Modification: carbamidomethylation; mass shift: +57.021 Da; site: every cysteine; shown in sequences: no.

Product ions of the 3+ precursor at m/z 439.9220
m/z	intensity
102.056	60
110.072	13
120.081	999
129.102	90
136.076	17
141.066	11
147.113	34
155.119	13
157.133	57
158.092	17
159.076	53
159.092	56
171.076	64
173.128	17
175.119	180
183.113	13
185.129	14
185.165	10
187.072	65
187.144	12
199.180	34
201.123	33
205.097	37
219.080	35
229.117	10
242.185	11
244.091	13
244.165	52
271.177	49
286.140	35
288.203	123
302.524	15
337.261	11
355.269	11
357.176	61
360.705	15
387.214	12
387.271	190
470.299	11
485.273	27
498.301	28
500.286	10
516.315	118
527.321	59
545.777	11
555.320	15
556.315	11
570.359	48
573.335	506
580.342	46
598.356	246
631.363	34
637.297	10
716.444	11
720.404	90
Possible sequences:
* KLLDGAFGEVLR (0.99)
Mods: none
Elemental formula: C60H100N16O17
Calculated mass: 1316.7452 Da
Mass error: -0.8 ppm
Matched intensity: 83%
Neutral mass: 1316.744 Da
Residues the ladder does not order: K1-L2
Ion assignments:
175.12: y1
288.20: y2
387.27: y3
516.32: y4
573.34: y5
720.40: y6
360.71: y6(2+)
242.19: b2
355.27: b3
470.30: b4
527.32: b5
598.36: b6
158.09: y1-17
271.18: y2-17
498.30: y4-18
555.32: y5-18
556.32: y5-17
387.21: y7-18(2+)
337.26: b3-18
580.34: b6-18
570.36: a6
159.08: int. GE-28
187.07: int. GE
201.12: int. LD-28
205.10: int. FG
229.12: int. LD
244.09: int. DGA
286.14: int. LDG
357.18: int. LDGA
102.06: immonium E
120.08: immonium F

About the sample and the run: Enzyme: trypsin. Source instrument: Q Exactive HF.